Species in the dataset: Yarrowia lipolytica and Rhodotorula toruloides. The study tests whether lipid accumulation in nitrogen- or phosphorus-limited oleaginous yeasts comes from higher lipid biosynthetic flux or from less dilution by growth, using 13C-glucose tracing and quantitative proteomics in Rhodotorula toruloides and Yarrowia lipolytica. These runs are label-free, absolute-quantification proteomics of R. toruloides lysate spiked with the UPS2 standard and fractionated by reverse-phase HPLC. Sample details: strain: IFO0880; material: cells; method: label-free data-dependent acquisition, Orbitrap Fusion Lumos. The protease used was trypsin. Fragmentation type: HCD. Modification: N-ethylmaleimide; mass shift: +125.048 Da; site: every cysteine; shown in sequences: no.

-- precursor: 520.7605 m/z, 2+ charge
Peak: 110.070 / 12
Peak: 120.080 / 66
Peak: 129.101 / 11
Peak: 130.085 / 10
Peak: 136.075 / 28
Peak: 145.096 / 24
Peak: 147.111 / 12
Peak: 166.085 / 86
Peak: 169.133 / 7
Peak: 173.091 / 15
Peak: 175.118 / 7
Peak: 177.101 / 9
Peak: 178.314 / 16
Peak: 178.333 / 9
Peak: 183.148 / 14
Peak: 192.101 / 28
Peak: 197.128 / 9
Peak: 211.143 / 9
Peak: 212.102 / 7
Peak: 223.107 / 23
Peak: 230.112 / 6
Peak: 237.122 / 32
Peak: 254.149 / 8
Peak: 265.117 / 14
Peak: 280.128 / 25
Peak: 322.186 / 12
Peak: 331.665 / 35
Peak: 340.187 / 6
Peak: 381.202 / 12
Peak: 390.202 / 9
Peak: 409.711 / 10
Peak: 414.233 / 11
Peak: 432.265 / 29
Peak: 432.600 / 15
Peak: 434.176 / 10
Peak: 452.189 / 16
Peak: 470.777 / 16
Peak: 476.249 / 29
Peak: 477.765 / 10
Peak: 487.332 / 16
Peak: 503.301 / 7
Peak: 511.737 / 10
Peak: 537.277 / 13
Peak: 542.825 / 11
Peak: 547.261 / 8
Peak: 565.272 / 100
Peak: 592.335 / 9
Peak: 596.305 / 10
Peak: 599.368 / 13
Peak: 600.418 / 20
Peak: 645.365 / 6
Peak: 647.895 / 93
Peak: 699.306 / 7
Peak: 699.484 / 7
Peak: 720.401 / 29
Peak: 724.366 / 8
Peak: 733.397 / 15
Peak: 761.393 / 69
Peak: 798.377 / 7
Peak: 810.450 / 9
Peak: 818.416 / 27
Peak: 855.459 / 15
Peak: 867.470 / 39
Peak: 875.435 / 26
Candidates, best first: {"HAGADLPVGGF": "secure, 99%"}
Theoretical neutral mass: 1039.5087 Da | Precursor mass error: -2.2 ppm | Share of listed intensity explained: 49% | Bonds covered: 6 of 10 | Protein's organism: Rhodotorula toruloides | Specificity: one end was not made by the enzyme | Order not fixed by the main ion series: H1-D5
Peak identities: {"imm H": 110.070, "imm F": 120.080, "y1": 166.085, "internal PV-CO": 169.133, "internal LP-CO": 183.148, "internal PV": 197.128, "internal LP": 211.143, "y2": 223.107, "internal PVG": 254.149, "y3": 280.128, "b7^2": 331.665, "b8^2": 381.202, "b9^2": 409.711, "b5-H2O": 434.176, "b5": 452.189, "y5": 476.249, "a6": 537.277, "b6-H2O": 547.261, "b6": 565.272, "a8": 733.397, "b8": 761.393, "b9": 818.416, "b10": 875.435}